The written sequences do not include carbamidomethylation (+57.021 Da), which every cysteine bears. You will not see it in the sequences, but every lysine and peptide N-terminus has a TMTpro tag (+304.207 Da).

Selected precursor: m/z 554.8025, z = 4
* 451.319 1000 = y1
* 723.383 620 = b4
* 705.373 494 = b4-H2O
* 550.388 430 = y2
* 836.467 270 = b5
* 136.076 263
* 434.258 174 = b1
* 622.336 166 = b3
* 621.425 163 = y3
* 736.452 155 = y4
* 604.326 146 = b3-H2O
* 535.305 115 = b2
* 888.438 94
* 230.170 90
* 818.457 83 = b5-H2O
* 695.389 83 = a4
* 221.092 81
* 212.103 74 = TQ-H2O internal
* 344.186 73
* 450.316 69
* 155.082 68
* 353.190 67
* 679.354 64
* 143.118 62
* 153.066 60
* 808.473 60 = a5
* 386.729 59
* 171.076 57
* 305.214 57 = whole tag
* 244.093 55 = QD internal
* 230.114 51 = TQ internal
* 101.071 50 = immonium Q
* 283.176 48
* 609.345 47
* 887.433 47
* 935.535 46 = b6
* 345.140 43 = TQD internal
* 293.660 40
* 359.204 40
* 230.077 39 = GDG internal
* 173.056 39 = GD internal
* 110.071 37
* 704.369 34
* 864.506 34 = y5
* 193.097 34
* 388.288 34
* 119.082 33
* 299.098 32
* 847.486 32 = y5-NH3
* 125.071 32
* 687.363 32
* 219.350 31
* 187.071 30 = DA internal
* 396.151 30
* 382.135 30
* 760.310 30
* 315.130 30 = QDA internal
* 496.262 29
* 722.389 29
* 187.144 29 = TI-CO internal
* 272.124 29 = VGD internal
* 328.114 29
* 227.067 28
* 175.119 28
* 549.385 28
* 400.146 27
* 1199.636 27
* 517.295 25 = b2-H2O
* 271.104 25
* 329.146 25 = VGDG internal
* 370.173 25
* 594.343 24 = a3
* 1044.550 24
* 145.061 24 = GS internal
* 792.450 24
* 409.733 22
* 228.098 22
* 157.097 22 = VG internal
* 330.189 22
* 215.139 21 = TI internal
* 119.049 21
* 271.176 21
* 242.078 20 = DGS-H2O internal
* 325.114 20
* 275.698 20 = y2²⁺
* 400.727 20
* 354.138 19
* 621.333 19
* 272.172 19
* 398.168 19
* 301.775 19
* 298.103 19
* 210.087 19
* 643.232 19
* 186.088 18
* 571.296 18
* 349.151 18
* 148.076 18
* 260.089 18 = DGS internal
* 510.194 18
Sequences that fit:
1) ETSTIVGDGSTQDAVK [near certain]
Formula: C81[13C]14H160N20[15N]4O35; Theoretical neutral mass: 2215.1829 Da; Bonds covered: 11 of 15; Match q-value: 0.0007; Precursor neutral mass: 2215.181 Da

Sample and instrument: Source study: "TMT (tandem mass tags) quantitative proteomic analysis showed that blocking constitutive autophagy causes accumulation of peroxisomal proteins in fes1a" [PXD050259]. The sample is from Arabidopsis thaliana. The study asks how autophagy contributes to acquired thermotolerance in Arabidopsis lacking the HSP70 co-chaperone FES1a. atg7 and atg7 fes1a seedlings were heat-acclimated, exposed to lethal heat stress and allowed to recover for 24 h, with unstressed seedlings as controls, in three biological replicates. Proteomes were compared by TMT quantitative proteomics. The sample: material: seedlings; medium: MS solid medium. Cleavage enzyme: trypsin. Measured on Q Exactive HF (HCD).